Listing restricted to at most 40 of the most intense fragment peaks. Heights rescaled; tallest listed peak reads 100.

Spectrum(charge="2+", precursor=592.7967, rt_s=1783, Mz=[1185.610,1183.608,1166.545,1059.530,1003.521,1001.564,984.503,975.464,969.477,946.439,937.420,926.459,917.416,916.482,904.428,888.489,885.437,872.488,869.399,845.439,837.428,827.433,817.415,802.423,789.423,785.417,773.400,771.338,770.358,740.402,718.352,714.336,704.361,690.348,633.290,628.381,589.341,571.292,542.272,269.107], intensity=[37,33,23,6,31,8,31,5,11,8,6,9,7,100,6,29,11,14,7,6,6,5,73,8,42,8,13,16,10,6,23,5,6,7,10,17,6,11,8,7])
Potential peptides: {"AEVDRFVVSY": 0.99}
Mods: none; Chemical formula: C54H81N13O17; Calculated monoisotopic mass: 1183.5873 Da; Precursor mass error: -7.2 ppm; Matched intensity: 54%; Cleavages seen: 7 of 9; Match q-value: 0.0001; Source protein: Tenascin-X (TNXB, P22105); Position in protein: 865-874
Annotated peaks:
916.48 b8
817.42 b7
789.42 a7
984.50 y8
1003.52 b9
888.49 a8
718.35 b6
885.44 y7
571.29 b5
690.35 a6
269.11 y2

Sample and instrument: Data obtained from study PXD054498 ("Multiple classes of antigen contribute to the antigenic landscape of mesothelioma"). The sample material stems from Homo sapiens. Sample details: material: pleural effusion cells; clinical group: epithelioid malignant pleural mesothelioma; extract: HLA class I peptides (W6/32 immunoprecipitation). Protease treatment was omitted before the peptides were measured. MS used: Bruker Daltonics timsTOF series.